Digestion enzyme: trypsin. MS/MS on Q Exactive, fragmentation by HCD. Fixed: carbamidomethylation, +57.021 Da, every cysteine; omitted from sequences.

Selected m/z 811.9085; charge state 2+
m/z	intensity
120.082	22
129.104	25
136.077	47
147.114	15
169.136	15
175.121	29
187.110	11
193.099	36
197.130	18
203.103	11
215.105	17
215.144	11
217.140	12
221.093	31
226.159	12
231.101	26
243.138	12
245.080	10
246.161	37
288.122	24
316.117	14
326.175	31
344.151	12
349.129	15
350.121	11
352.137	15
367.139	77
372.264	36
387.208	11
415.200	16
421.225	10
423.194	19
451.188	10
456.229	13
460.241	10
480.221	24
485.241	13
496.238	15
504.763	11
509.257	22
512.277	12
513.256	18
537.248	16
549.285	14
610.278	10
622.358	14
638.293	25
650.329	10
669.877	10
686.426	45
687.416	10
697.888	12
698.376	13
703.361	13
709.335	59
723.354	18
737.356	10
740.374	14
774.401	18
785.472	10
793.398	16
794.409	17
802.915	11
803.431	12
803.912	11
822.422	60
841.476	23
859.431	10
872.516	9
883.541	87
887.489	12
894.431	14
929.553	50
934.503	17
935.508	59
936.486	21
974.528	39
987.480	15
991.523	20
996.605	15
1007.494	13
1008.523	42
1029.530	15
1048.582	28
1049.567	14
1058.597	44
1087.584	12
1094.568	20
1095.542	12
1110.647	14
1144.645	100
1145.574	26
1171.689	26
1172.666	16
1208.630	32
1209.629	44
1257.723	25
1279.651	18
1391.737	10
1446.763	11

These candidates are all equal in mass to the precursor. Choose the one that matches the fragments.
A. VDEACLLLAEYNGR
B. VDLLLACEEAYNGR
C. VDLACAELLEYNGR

Pick A, VDEACLLLAEYNGR. Counting the matched b and y ions gives 10 for A, 3 for B and 3 for C.

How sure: almost certain
Labelled peaks: 822.422: y7, 709.335: y6, 935.508: y8, 136.077: imm Y, 1209.629: y10 M+1, 1208.630: y10, 175.121: y1, 1048.582: y9, 638.293: y5, 509.257: y4, 1279.651: y11, 215.105: b2, 344.151: b3, 187.110: a2, 802.915: parent-H2O^2+